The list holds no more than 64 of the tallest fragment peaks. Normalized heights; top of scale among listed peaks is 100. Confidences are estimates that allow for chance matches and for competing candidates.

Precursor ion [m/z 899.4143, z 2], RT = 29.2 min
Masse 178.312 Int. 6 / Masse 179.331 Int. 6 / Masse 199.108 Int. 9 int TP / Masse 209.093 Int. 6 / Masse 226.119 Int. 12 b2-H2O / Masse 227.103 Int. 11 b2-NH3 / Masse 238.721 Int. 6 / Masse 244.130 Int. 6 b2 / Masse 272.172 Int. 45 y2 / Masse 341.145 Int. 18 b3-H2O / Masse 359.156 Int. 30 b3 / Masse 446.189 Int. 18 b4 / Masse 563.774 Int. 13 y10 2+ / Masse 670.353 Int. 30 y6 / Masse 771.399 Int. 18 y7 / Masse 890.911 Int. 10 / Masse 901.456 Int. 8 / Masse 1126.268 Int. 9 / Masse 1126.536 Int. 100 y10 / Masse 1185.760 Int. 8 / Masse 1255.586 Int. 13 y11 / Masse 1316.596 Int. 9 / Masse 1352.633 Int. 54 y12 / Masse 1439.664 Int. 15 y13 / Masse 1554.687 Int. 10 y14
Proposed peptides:
1) DKDSPEPEETPATEPR	99%
Modified residues: none | Chemical formula: C74H116N20O32 | Calculated monoisotopic mass: 1796.8065 Da | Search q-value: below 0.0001 | Source protein: Hepatic and glial cell adhesion molecule (HEPACAM, A0A6J2C430) | Residues: 369-384 | Species: Zalophus californianus | Neutral mass: 1796.814 Da

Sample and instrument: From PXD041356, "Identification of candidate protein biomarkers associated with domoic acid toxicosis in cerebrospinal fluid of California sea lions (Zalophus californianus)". The sample material stems from Zalophus californianus. The proteins had been digested by trypsin. What were the spectra measured on? Orbitrap Fusion Lumos.